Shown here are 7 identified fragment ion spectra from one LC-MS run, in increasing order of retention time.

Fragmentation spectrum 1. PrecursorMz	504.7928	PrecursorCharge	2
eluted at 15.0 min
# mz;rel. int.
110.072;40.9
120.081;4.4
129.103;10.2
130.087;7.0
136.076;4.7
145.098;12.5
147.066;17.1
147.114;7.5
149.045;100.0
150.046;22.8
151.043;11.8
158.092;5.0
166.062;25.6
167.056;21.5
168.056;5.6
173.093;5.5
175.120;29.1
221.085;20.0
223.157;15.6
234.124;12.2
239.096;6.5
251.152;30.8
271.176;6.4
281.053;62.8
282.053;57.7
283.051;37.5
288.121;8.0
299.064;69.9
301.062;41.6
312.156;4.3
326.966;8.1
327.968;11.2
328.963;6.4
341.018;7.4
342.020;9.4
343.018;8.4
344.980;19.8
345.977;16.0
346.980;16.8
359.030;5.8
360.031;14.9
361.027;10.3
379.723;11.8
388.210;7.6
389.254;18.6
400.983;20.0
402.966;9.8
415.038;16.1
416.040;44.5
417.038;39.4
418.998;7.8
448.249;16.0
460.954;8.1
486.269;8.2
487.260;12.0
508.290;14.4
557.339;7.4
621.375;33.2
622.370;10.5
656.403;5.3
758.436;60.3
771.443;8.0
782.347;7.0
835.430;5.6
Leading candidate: IHHLVSFR
Conf.: high, 99%
Runners-up: none close
Precursor mass error: +4.5 ppm
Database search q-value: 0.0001
Protein match: Cytochrome B pre-mRNA-processing protein 6 (CBP6, P07253)
Organism: Saccharomyces cerevisiae
Labelled peaks: 110.072 -> imm. H | 120.081 -> imm. F | 158.092 -> y1-NH3 | 175.120 -> y1 | 223.157 -> a2 | 251.152 -> b2 | 379.723 -> y6(2+) | 388.210 -> b3 | 448.249 -> y7(2+) | 508.290 -> y4 | 621.375 -> y5 | 758.436 -> y6

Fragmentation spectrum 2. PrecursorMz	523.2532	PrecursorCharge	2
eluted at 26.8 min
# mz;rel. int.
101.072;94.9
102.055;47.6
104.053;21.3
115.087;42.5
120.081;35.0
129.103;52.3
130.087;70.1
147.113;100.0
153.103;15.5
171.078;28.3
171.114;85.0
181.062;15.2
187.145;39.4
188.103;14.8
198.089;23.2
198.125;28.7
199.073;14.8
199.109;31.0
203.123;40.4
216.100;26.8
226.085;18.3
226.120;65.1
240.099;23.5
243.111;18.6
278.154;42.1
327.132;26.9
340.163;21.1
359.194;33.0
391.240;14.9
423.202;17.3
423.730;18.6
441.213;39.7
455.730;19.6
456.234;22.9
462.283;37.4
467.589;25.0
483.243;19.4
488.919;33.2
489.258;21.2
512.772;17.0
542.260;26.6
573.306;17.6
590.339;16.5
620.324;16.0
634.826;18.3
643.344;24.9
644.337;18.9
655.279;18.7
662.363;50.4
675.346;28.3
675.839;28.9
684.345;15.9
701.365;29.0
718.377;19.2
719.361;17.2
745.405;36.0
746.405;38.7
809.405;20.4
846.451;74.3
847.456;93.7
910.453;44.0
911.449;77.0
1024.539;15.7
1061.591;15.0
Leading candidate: (-17.03)-QSEQQALMK
Conf.: high, 99%
Runners-up: none close
Precursor mass error: +0.8 ppm
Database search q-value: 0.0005
Protein match: Assembly factor CBP4 (CBP4, P37267)
Organism: Saccharomyces cerevisiae
Labelled peaks: 101.072 -> imm. Q | 102.055 -> imm. E | 104.053 -> imm. M | 129.103 -> y1-H2O | 130.087 -> y1-NH3 | 147.113 -> y1 | 171.078 -> a2 | 181.062 -> b2-H2O | 199.073 -> b2 | 278.154 -> y2 | 391.240 -> y3 | 462.283 -> y4 | 573.306 -> y5-NH3 | 590.339 -> y5 | 655.279 -> b6 | 701.365 -> y6-NH3 | 847.456 -> y7

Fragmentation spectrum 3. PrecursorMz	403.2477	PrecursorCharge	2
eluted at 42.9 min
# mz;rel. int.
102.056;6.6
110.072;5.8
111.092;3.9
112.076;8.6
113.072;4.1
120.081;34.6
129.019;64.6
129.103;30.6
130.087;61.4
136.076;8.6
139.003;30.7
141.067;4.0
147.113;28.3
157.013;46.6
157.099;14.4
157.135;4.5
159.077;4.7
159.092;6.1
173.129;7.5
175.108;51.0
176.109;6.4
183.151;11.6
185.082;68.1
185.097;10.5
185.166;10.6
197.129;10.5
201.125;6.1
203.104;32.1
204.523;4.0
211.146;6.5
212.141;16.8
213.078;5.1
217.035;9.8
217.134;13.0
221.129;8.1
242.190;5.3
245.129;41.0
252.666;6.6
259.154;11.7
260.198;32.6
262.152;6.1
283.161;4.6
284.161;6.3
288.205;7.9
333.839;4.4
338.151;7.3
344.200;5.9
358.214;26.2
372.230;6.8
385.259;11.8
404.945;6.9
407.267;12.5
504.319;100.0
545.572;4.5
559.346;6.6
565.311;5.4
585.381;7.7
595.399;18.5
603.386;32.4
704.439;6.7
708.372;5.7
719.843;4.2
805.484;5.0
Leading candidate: TTVPFLK
Conf.: high, 99%
Runners-up: none close
Precursor mass error: +7.8 ppm
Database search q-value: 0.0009
Protein match: Mitochondrial 15S rRNA processing factor CCM1 (CCM1, P48237)
Organism: Saccharomyces cerevisiae
Labelled peaks: 120.081 -> imm. F | 129.103 -> y1-H2O | 130.087 -> y1-NH3 | 147.113 -> y1 | 175.108 -> a2 | 176.109 -> a2 iso1 | 203.104 -> b2 | 252.666 -> y4(2+) | 260.198 -> y2 | 284.161 -> b3-H2O | 344.200 -> internal VPF | 358.214 -> internal PFL | 407.267 -> y3 | 504.319 -> y4 | 603.386 -> y5 | 704.439 -> y6 | 805.484 -> p

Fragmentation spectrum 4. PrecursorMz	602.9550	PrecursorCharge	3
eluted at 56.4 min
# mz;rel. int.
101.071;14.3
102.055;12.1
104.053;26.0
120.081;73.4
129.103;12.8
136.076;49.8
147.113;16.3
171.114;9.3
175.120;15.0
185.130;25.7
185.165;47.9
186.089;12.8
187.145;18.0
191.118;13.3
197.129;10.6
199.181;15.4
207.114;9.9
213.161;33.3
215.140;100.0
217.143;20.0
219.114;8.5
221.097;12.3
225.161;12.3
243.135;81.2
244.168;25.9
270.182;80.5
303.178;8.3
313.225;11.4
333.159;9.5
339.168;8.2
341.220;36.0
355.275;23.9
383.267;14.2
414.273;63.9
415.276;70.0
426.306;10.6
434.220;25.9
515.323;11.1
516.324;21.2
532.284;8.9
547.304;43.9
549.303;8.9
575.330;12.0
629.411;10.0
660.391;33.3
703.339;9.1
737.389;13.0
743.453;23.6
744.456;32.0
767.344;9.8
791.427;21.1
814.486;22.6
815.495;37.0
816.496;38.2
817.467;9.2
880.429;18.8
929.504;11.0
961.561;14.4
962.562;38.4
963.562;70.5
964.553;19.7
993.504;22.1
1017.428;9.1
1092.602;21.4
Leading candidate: QHWESYGQMLLMQR
Conf.: fairly high, 90%
Runners-up: none close
Precursor mass error: +5.0 ppm
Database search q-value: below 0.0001
Protein match: Large ribosomal subunit protein mL38 (MRPL35, Q06678)
Organism: Saccharomyces cerevisiae
Labelled peaks: 101.071 -> a1 | 102.055 -> imm. E | 104.053 -> imm. M | 136.076 -> imm. Y | 175.120 -> y1 | 303.178 -> y2 | 434.220 -> y3 | 547.304 -> y4 | 660.391 -> y5 | 791.427 -> y6

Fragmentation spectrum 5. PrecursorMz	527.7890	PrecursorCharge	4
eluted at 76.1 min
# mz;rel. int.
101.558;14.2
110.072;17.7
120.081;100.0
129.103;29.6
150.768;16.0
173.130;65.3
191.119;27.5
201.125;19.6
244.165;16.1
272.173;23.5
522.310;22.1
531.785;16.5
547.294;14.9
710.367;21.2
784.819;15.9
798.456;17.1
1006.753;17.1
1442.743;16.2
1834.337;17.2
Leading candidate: SIIDFIDKNYTLYHIPR
Conf.: fairly high, 90%
Runners-up: none close
Precursor mass error: +7.9 ppm
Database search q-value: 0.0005
Protein match: RNA-binding protein RMD9, mitochondrial (RMD9, P53140)
Organism: Saccharomyces cerevisiae
Labelled peaks: 110.072 -> imm. H | 120.081 -> imm. F | 173.130 -> a2 | 201.125 -> b2 | 522.310 -> y4 | 531.785 -> y8(2+) | 710.367 -> y11(2+) | 798.456 -> y6

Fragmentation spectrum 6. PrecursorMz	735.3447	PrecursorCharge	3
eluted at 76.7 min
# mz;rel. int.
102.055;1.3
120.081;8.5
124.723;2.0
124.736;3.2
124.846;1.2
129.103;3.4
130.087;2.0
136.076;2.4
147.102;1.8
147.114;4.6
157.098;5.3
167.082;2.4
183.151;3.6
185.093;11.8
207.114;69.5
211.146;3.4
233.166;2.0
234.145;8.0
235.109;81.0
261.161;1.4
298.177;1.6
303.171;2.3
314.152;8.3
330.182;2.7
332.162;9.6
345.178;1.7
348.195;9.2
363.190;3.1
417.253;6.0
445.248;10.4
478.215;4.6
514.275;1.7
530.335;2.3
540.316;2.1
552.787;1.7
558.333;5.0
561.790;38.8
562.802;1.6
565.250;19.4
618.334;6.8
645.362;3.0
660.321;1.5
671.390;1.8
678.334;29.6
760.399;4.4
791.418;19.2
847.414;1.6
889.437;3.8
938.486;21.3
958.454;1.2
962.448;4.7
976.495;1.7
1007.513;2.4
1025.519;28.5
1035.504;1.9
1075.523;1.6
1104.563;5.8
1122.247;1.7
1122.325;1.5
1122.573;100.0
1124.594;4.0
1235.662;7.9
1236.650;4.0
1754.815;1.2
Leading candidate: AFGM(+15.99)DDYLSLLDDSEQQIK
Conf.: fairly high, 90%
Runners-up: none close
Precursor mass error: +6.0 ppm
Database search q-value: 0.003
Protein match: Large ribosomal subunit protein bL31m (MRPL36, P36531)
Organism: Saccharomyces cerevisiae
Labelled peaks: 102.055 -> imm. E | 120.081 -> imm. F | 129.103 -> y1-H2O | 130.087 -> y1-NH3 | 136.076 -> imm. Y | 147.114 -> y1 | 645.362 -> y5 | 847.414 -> y7 | 962.448 -> y8 | 1075.523 -> y9
Likely co-fragmented peptide: SFLPSFILSDESK, charge 2, m/z 735.38; its peaks: 234.145 -> y2 | 235.109 -> b2 | 348.195 -> b3 | 363.190 -> y3 | 445.248 -> b4 | 478.215 -> y4 | 565.250 -> y5 | 678.334 -> y6 | 791.418 -> y7 | 938.486 -> y8 | 1025.519 -> y9 | 1122.573 -> y10 | 1235.662 -> y11

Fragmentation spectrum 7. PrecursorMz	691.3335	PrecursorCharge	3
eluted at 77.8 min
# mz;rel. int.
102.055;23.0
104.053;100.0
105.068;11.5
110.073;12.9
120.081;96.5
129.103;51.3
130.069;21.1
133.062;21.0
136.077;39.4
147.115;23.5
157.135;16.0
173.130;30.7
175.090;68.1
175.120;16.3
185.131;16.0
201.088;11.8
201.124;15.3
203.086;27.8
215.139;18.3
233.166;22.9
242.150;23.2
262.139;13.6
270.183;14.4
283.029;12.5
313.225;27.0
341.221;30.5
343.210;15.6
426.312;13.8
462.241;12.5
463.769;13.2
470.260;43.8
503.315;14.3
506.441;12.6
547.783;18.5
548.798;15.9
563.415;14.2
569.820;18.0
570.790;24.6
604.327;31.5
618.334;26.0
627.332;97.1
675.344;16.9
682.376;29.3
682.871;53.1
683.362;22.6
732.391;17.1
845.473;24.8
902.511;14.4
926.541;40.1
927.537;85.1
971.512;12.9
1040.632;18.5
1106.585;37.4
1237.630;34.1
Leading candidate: MAEDSTTVMNFLNDLKDK
Conf.: high, 99%
Runners-up: none close
Precursor mass error: +8.9 ppm
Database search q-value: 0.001
Protein match: Saccharolysin (PRD1, P25375)
Organism: Saccharomyces cerevisiae
Labelled peaks: 102.055 -> imm. E | 104.053 -> imm. M | 120.081 -> imm. F | 129.103 -> y1-H2O | 147.115 -> y1 | 175.090 -> a2 | 203.086 -> b2 | 262.139 -> y2 | 503.315 -> y4 | 618.334 -> y5 | 732.391 -> y6 | 845.473 -> y7 | 1106.585 -> y9 | 1237.630 -> y10

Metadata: The sample derives from Saccharomyces cerevisiae. The study screens AMPylated (and phosphorylated) proteins in yeast mitochondria from wild-type cells and cells lacking the SelO-family AMPylase Fmp40. Percoll-purified mitochondria from both strains were analysed label-free, alongside Trx3-myc pull-downs from both backgrounds. A role for Atp16 serine 29 modification in ATP synthase coupling was then tested with point mutants. Sample conditions: material: mitochondria; genotype: wild type; method: Orbitrap Exploris 480, DDA positive mode. Proteins were subjected to digestion with trypsin. Tandem mass spectra were obtained by HCD.